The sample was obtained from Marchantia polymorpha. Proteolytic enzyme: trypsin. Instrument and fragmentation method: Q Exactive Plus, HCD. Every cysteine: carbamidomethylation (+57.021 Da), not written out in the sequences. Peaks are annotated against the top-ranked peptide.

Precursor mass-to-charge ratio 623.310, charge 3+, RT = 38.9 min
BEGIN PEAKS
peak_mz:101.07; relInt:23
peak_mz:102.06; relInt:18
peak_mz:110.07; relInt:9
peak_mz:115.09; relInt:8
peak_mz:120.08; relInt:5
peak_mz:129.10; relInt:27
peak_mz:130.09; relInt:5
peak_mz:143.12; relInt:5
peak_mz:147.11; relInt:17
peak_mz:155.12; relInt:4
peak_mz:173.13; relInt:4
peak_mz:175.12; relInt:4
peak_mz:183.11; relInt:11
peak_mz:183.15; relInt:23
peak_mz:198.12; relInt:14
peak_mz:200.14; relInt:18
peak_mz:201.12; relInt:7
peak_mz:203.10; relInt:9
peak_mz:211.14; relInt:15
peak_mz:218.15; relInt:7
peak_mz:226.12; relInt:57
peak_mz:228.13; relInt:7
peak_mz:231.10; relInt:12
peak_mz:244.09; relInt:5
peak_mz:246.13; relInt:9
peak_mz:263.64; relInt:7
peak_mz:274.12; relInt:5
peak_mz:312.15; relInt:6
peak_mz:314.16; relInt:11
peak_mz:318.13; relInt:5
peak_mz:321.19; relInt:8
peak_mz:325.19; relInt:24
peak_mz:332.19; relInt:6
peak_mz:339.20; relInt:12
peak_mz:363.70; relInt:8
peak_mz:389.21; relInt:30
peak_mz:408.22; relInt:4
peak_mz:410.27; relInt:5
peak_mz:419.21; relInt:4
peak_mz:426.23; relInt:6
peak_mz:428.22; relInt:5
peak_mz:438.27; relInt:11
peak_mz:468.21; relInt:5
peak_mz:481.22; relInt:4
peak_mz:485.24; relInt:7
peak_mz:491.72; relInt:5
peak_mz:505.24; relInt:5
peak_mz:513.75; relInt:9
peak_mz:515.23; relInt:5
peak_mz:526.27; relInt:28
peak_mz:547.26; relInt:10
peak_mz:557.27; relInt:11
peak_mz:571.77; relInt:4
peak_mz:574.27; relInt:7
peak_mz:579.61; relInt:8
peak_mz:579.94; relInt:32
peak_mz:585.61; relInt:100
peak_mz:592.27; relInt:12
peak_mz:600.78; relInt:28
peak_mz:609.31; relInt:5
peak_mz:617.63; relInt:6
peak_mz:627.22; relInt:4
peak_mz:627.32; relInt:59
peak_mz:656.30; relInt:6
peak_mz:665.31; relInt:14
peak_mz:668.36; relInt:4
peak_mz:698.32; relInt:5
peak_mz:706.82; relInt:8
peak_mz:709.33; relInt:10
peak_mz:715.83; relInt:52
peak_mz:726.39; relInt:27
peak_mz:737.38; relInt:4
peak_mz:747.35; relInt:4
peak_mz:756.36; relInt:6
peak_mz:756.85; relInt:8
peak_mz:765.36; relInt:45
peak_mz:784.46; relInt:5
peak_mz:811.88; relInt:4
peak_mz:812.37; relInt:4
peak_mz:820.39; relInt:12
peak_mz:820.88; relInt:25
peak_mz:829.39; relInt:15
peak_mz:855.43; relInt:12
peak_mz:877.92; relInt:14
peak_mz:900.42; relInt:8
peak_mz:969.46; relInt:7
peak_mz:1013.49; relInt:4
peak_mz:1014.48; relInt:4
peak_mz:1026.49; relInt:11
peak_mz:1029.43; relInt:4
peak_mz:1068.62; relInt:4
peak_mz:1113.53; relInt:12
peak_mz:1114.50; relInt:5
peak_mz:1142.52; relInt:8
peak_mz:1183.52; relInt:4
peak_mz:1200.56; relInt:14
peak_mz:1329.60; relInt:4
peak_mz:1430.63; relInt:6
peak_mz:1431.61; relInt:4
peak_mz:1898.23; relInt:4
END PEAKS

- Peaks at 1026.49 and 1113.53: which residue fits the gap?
  It works out to 87.04, which fits serine (S) (residue mass 87.03).

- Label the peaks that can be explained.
  147.11 [y1] | 218.15 [y2] | 332.19 [y3] | 389.21 [y4] | 526.27 [y5] | 263.64 [y5²⁺] | 627.32 [y6] | 314.16 [y6²⁺] | 726.39 [y7] | 363.70 [y7²⁺] | 855.43 [y8] | 428.22 [y8²⁺] | 969.46 [y9] | 485.24 [y9²⁺] | 1026.49 [y10] | 513.75 [y10²⁺] | 1113.53 [y11] | 557.27 [y11²⁺] | 1200.56 [y12] | 600.78 [y12²⁺] | 1329.60 [y13] | 665.31 [y13²⁺] | 1430.63 [y14] | 715.83 [y14²⁺] | 765.36 [y15²⁺] | 829.39 [y16²⁺] | 877.92 [y17²⁺] | 585.61 [y17³⁺] | 211.14 [b2] | 339.20 [b3] | 438.27 [b4] | 668.36 [b6] | 1013.49 [b10] | 1142.52 [b11] | 129.10 [y1-H2O] | 130.09 [y1-NH3] | 200.14 [y2-H2O] | 201.12 [y2-NH3] | 609.31 [y6-H2O] | 419.21 [y8-H2O²⁺] | 505.24 [y10-NH3²⁺] | 592.27 [y12-NH3²⁺] | 656.30 [y13-H2O²⁺] | 706.82 [y14-H2O²⁺] | 756.36 [y15-H2O²⁺] | 756.85 [y15-NH3²⁺] | 820.39 [y16-H2O²⁺] | 820.88 [y16-NH3²⁺] | 321.19 [b3-H2O] | 737.38 [b7-H2O] | 183.15 [a2] | 410.27 [a4] | 617.63 [parent-NH3³⁺] | 198.12 [internal PQ-CO] | 203.10 [internal TE-CO] | 226.12 [internal PQ] | 228.13 [internal QV] | 231.10 [internal TE] | 244.09 [internal NE] | 318.13 [internal TES] | 325.19 [internal PQV] | 426.23 [internal PQVT] | 101.07 [immonium Q] | 102.06 [immonium E] | 110.07 [immonium H]

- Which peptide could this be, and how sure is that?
  1. LPQVTESSGNEVTHGNAK, probability 0.99